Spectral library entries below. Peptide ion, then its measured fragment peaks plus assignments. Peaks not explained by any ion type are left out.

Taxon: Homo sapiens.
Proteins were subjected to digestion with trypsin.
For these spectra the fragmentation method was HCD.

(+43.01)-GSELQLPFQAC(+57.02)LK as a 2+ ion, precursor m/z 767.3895
- 120.081 (81) <Imm-F>
- 129.102 (89) <y1-18>
- 130.086 (5) <y1-17>
- 147.113 (21) <y1>
- 170.056 (15) <b2-18>
- 183.149 (4) <internal LP-28>
- 188.066 (13) <b2>
- 199.071 (24) <internal SE-18>
- 200.102 (15) <internal QA>
- 211.142 (4) <internal LP>
- 214.154 (4) <internal LQ-28>
- 217.082 (4) <internal SE>
- 225.123 (5) <internal EL-18>
- 242.149 (29) <internal LQ>
- 243.133 (7) <internal EL>
- 245.128 (6) <internal PF>
- 260.196 (5) <y2>
- 299.098 (76) <b3-18>
- 317.109 (89) <b3>
- 373.185 (17) <internal PFQ>
- 420.227 (21) <y3>
- 430.192 (39) <b4>
- 444.224 (7) <internal PFQA>
- 491.263 (16) <y4>
- 604.257 (6) <internal PFQAC(+57.02)>
- 619.321 (7) <y5>
- 671.332 (7) <b6>
- 717.342 (6) <internal PFQAC(+57.02)L>
- 846.414 (5) <y7-17>
- 863.442 (100) <y7>
- 976.523 (26) <y8>
- 1087.552 (5) <y9-17>
Estimated probability: 0.99